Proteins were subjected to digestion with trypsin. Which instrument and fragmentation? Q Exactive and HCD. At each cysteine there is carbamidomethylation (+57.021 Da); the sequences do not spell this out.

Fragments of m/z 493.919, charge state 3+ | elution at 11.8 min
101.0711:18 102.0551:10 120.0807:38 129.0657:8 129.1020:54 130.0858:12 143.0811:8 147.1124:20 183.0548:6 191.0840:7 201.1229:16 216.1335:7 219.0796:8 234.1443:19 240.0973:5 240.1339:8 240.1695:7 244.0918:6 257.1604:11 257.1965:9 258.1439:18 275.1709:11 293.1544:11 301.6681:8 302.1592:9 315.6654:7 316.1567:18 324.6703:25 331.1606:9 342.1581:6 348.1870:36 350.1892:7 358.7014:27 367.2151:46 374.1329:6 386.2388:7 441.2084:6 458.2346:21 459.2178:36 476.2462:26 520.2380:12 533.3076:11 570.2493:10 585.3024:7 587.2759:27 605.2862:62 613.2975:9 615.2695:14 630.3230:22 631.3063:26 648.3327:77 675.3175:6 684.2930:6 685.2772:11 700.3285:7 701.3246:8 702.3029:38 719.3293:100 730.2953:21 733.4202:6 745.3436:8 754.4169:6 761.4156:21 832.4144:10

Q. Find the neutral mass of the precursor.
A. The value is 1478.735 Da, the product of (m/z − 1.00728) and 3.

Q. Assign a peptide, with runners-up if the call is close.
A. KKEFDINQ(deam)QNSK
Estimated probability: 95%
Lower-ranked matches: none found

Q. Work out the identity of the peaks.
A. 101.0711 [Q immonium] | 102.0551 [E immonium] | 120.0807 [F immonium] | 129.1020 [b2++] | 130.0858 [y1-NH3] | 147.1124 [y1] | 216.1335 [y2-H2O] | 234.1443 [y2] | 240.1339 [internal KE-H2O] | 240.1695 [b2-NH3] | 244.0918 [internal NQ(deam)] | 257.1965 [b2] | 258.1439 [internal KE] | 315.6654 [b5-H2O++] | 316.1567 [b5-NH3++] | 324.6703 [b5++] | 331.1606 [y3-NH3] | 348.1870 [y3] | 386.2388 [b3] | 458.2346 [y4-H2O] | 459.2178 [y4-NH3] | 476.2462 [y4] | 520.2380 [internal KEFD] | 533.3076 [b4] | 587.2759 [y5-H2O] | 605.2862 [y5] | 630.3230 [b5-H2O] | 631.3063 [b5-NH3] | 648.3327 [b5] | 701.3246 [y6-H2O] | 702.3029 [y6-NH3] | 719.3293 [y6] | 733.4202 [a6] | 761.4156 [b6] | 832.4144 [y7]

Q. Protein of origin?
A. Myosin-6 (MYH6, P13533), residues 1084 to 1095.

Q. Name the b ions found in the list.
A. b2, b3, b4, b5 and b6.

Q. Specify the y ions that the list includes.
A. y1, y2, y3, y4, y5, y6 and y7.